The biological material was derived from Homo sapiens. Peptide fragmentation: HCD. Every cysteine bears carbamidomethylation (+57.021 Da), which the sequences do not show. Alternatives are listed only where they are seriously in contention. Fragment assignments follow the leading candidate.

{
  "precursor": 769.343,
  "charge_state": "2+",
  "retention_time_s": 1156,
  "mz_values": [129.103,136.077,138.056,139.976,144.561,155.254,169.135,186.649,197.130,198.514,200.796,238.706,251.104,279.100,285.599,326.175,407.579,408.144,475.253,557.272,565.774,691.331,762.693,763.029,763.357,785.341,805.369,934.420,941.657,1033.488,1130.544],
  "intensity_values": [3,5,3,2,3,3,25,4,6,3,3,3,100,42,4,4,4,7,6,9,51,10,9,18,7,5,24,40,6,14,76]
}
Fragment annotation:
475.253 y4
691.331 y6
805.369 y7
934.420 y8
1033.488 y9
1130.544 y10
565.774 y10++
279.100 b2
408.144 b3
129.103 y1-H2O
251.104 a2
169.135 int. PV-CO
197.130 int. PV
326.175 int. EPV
136.077 immonium Y
Ranking:
#1 DYEPVENTDEAQK, 0.99
Mods: none | Calculated mass: 1536.6580 Da | Backbone bonds with an ion: 7 of 12 | Protein: ADP-ribosylation factor GTPase-activating protein 3 (ARFGAP3, Q9NP61) | Residues: 407-419 | Taxon: Homo sapiens | Neutral mass: 1536.671 Da | Order not shown by the fragments: D1-Y2, T8-D9, E10-K13